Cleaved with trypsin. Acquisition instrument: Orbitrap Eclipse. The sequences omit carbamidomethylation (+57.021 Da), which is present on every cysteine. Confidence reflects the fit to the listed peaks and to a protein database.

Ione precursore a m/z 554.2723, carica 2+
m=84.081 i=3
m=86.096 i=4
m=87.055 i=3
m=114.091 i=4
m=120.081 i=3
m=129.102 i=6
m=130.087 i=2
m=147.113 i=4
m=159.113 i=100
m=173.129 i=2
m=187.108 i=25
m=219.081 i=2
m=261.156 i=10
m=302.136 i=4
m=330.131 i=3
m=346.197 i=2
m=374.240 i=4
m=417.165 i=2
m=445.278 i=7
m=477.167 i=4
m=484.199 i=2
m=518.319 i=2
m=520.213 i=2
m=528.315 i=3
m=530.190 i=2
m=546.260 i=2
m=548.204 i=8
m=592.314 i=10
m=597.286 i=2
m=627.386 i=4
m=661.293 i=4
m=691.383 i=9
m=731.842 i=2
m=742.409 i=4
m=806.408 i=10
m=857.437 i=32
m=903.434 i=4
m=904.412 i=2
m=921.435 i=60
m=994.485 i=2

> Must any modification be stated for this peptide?
Yes, it bears oxidation on M6.

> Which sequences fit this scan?
SVDDVM(ox)ALNK (very strong)

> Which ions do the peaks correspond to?
159.113 -> a(2); 921.435 -> y(8); 857.437 -> y(8)-CH4SO; 187.108 -> b(2); 806.408 -> y(7); 261.156 -> y(2); 592.314 -> y(5); 691.383 -> y(6); 445.278 -> y(4); 129.102 -> y(1)-H2O; 147.113 -> y(1); 86.096 -> imm L/I; 627.386 -> y(6)-CH4SO; 742.409 -> y(7)-CH4SO; 374.240 -> y(3); 903.434 -> y(8)-H2O; 477.167 -> internal DDVM(ox); 302.136 -> b(3); 87.055 -> imm N; 330.131 -> internal VDD; 84.081 -> imm K-NH3; 528.315 -> y(5)-CH4SO; 219.081 -> internal M(ox)A; 417.165 -> b(4); 346.197 -> y(6)++; 904.412 -> y(8)-NH3; 130.087 -> y(1)-NH3